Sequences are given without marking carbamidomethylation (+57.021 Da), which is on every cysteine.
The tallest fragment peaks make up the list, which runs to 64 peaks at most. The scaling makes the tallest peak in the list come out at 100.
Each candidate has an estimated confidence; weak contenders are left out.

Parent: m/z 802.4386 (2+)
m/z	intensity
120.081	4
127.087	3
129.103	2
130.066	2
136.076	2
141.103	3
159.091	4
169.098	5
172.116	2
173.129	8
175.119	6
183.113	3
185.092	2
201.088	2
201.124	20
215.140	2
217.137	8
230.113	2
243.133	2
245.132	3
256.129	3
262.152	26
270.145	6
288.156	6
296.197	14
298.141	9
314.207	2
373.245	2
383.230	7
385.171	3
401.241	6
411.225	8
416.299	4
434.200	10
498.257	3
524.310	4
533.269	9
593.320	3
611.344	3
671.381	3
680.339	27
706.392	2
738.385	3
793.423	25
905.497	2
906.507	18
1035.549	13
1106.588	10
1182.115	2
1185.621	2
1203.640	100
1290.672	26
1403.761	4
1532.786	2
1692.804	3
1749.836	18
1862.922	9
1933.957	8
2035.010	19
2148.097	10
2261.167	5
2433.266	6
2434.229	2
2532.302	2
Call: LSLSPAELLFVGDSR (0.99)
Mods: none
Elemental formula: C72H118N18O23
Mass error: +0.6 ppm
Matched intensity: 75%
Bond coverage: 12 of 14
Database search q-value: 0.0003
Protein match: Phosphoglycolate phosphatase (gph, A0A7H8UC91)
Neutral mass: 1602.863 Da
Order not fixed by the main ion series: L1-S2, G12-D13
Assignments:
120.081	4	imm F
127.087	3	unknown
129.103	2	unknown
130.066	2	unknown
136.076	2	unknown
141.103	3	PA-CO internal
159.091	4	unknown
169.098	5	PA internal
172.116	2	unknown
173.129	8	a2
175.119	6	y1
183.113	3	b2-H2O
185.092	2	SP internal
201.088	2	AE internal
201.124	20	b2
215.140	2	EL-CO internal
217.137	8	unknown
230.113	2	unknown
243.133	2	EL internal
245.132	3	unknown
256.129	3	SPA internal
262.152	26	y2
270.145	6	SLS-H2O internal
288.156	6	SLS internal
296.197	14	b3-H2O
298.141	9	PAE internal
314.207	2	b3
373.245	2	a4
383.230	7	b4-H2O
385.171	3	SPAE internal
401.241	6	b4
411.225	8	PAEL internal
416.299	4	unknown
434.200	10	y4
498.257	3	unknown
524.310	4	PAELL internal
533.269	9	y5
593.320	3	y11-H2O 2+
611.344	3	unknown
671.381	3	PAELLF internal
680.339	27	y6
706.392	2	unknown
738.385	3	unknown
793.423	25	y7
905.497	2	unknown
906.507	18	y8
1035.549	13	y9
1106.588	10	y10
1182.115	2	unknown
1185.621	2	y11-H2O
1203.640	100	y11
1290.672	26	y12
1403.761	4	y13
1532.786	2	unknown
1692.804	3	unknown
1749.836	18	unknown
1862.922	9	unknown
1933.957	8	unknown
2035.010	19	unknown
2148.097	10	unknown
2261.167	5	unknown
2433.266	6	unknown
2434.229	2	unknown
2532.302	2	unknown

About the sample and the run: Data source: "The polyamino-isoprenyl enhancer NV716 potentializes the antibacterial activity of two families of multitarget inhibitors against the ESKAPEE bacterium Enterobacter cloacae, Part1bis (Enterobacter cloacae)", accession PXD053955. Source organism: Enterobacter cloacae. Conditions of this sample: strain: ATCC 23355; material: cell lysate; extract: streptavidin enrichment of click-labelled proteins. The digesting enzyme was trypsin. These spectra were measured on Q Exactive Plus. Where isotope peaks gave a fragment's charge, it was converted to its singly charged m/z.